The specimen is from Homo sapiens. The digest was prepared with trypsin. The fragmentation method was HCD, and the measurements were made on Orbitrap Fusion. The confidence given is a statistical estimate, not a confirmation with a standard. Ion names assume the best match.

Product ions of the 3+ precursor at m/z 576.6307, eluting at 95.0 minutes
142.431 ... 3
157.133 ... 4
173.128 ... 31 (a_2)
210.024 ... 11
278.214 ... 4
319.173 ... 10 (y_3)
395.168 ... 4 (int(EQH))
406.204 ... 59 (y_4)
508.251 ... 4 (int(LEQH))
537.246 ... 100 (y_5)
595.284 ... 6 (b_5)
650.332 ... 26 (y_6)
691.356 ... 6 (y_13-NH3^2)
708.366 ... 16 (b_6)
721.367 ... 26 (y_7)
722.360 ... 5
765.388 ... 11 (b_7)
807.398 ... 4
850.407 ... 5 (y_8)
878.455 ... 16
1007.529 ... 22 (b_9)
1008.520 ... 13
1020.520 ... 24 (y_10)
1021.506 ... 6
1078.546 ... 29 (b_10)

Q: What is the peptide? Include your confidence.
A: SLEQHLGLEALMSSGR (prob. 99%)

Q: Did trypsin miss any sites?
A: It has none.

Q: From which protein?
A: Sestrin-2 (SESN2, P58004), residues 60 to 75.